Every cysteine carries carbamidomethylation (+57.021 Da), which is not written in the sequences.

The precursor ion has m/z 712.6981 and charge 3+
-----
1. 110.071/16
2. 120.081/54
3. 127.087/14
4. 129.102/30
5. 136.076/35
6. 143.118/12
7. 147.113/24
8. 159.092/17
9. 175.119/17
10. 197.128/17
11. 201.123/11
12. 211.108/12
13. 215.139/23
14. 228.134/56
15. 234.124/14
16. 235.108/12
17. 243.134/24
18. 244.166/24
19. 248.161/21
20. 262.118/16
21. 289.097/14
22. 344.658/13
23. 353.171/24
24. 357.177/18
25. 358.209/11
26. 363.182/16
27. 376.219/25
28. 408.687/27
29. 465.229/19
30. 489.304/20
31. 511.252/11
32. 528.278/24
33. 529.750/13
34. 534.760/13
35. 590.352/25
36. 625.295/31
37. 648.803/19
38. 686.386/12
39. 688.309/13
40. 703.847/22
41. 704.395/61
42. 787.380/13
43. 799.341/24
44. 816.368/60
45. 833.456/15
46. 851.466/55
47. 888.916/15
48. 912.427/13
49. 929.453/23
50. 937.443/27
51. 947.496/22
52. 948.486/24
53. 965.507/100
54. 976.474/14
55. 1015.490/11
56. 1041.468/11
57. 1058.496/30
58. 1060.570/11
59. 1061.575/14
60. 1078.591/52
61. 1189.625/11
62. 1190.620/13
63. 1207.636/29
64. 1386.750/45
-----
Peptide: (carb)-VQEKCQLEINFNTLQTK
Confidence: tentative
Could also be: VQEK(carb)CQLEINFNTLQTK, tentative
Localization is not certain.
Ions assigned, taking the likeliest candidate: imm F 120.081; y1-H2O 129.102; y1 147.113; internal-TL-H2O 197.128; internal-TL 215.139; internal-IN 228.134; internal-NF-CO 234.124; internal-LE 243.134; y2 248.161; internal-NF 262.118; internal-CQ 289.097; b5++ 344.658; internal-EIN 357.177; y3-H2O 358.209; y3 376.219; b6++ 408.687; b7++ 465.229; y4 489.304; b4-NH3 511.252; b4 528.278; b8++ 529.750; y5 590.352; y6-H2O 686.386; b5 688.309; y6 704.395; b6-NH3 799.341; b6 816.368; y7-H2O 833.456; y7 851.466; b7-NH3 912.427; b7 929.453; y8-H2O 947.496; y8-NH3 948.486; y8 965.507; b8-NH3 1041.468; b8 1058.496; y9-H2O 1060.570; y9-H2O M+1 1061.575; y9 1078.591; y10-H2O 1189.625; y10-H2O M+1 1190.620; y10 1207.636

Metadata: Derived from Homo sapiens. Sample details: clinical group: histologically normal; time: adult; material: adrenal gland; extract: SDS-PAGE gel protein fractionation; method: gel fractionation, LTQ Orbitrap Velos; fraction: 02. Protease: trypsin. Frag. method: HCD.